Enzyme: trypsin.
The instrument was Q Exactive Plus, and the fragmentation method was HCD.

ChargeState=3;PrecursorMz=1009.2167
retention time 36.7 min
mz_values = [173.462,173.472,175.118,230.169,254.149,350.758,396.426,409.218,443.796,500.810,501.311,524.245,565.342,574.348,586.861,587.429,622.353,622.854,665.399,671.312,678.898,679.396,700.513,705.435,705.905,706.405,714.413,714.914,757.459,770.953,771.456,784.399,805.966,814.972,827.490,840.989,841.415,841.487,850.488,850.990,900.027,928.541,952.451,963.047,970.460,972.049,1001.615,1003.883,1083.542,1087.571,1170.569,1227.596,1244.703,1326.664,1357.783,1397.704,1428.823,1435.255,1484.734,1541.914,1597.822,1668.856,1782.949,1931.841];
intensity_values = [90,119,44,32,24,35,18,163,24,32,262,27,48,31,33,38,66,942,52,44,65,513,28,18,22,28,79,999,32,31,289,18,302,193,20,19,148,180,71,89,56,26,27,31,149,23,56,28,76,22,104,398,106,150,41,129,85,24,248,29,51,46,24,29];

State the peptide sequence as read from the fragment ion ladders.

Charge 3+ and m/z 1009.2167 put the neutral mass of the precursor at 3024.628 Da.

y series, C-terminal residue first, counted from water plus a proton (19.018):
y1 175.118: +156.100 = R
y3 409.218: +234.100 = a gap that may be A + Y, or F + S, or H + P (this step gives no order)
y4 524.245: +115.027 = D
y5 671.312: +147.067 = F
y6 784.399: +113.087 = L/I
y7 841.415: +57.016 = G
y8 970.460: +129.045 = E
y9 1083.542: +113.082 = L/I
y10 1170.569: +87.027 = S
y11 1227.596: +57.027 = G
y12 1326.664: +99.068 = V
y13 1397.704: +71.040 = A
y14 1484.734: +87.030 = S
y15 1597.822: +113.088 = L/I
y16 1668.856: +71.034 = A
From the end of the y ladder to the whole peptide (MH+): 1356.78 = a gap (residues unknown)

b series from the N-terminal end, starting value H+ (1.007):
b1 587.429: +586.422 = K(+229.16) with the terminal +229.16
b2 700.513: +113.084 = L/I
b4 1001.615: +301.102 = a gap that may be D + W (this step gives no order)
b6 1244.703: +243.088 = a gap that may be D + Q, or E + N, or G + W (this step gives no order)
b7 1357.783: +113.080 = L/I
b8 1428.823: +71.040 = A
b9 1541.914: +113.091 = L/I

Sequence with mass gaps: [+229.1629]-K[+229.1629]L(301.102 Da)(243.088 Da)LALSAVGSLEGLFD(234.100 Da)R. I and L are not distinguished.

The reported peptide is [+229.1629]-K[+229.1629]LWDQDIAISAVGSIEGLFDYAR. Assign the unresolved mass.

- WD: calculated 301.106, observed 301.102
- QD: calculated 243.086, observed 243.088
- YA: calculated 234.100, observed 234.100
Total: 3024.633 Da calculated, 3024.628 Da from the precursor.

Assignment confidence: 99%
Marked peaks:
m/z 714.914: b8^2
m/z 622.854: b6^2
m/z 679.396: b7^2
m/z 1227.596: y11
m/z 805.966: b10-18^2
m/z 771.456: b9^2
m/z 501.311: b4^2
m/z 1484.734: y14
m/z 814.972: b10^2
m/z 841.487: b11-18^2
m/z 409.218: y3
m/z 1326.664: y12
m/z 970.460: y8
m/z 841.415: y7
m/z 1397.704: y13
m/z 1244.703: b6
m/z 1170.569: y10
m/z 850.990: b11^2 iso1
m/z 1428.823: b8
m/z 1083.542: y9
m/z 850.488: b11^2
m/z 1001.615: b4
m/z 900.027: b12^2
m/z 1597.822: y15
m/z 565.342: b5^2
m/z 1668.856: y16
m/z 175.118: y1
m/z 671.312: y5
m/z 1357.783: b7
m/z 587.429: b1
m/z 350.758: b2^2
m/z 230.169: tag ion
m/z 963.047: b14-18^2
m/z 1541.914: b9
m/z 700.513: b2
m/z 706.405: b8-17^2
m/z 524.245: y4
m/z 952.451: y8-18
m/z 928.541: b13^2
m/z 443.796: b3^2
m/z 972.049: b14^2
m/z 705.905: b8-18^2
m/z 784.399: y6